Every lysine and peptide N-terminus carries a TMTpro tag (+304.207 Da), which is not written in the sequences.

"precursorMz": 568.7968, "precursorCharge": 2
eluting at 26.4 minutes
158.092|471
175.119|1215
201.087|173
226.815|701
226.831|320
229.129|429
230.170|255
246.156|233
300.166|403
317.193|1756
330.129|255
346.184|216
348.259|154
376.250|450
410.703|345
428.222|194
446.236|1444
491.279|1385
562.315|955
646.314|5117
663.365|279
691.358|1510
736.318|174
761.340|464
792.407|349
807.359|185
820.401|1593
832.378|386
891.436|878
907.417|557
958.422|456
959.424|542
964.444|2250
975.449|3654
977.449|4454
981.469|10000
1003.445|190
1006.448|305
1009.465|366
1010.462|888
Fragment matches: 175.119 = y1 | 246.156 = y2 | 317.193 = y3 | 446.236 = y4 | 646.314 = y6 | 761.340 = y7 | 376.250 = b1 | 491.279 = b2 | 562.315 = b3 | 691.358 = b4 | 820.401 = b5 | 891.436 = b6 | 158.092 = y1-NH3 | 229.129 = y2-NH3 | 300.166 = y3-NH3 | 428.222 = y4-H2O | 348.259 = a1 | 663.365 = a4 | 792.407 = a5 | 201.087 = internal-AE | 330.129 = internal-AEE
Ranked matches:
* ADAEEAAR (prob. 99%)
Calculated monoisotopic mass: 1135.5794 Da
Intensity explained: 43%
Bonds covered: 7 of 7
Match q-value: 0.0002
Neutral mass: 1135.579 Da
Order taken from the database: none

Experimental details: Proteins were digested with trypsin. The instrument in this experiment was Orbitrap Fusion Lumos.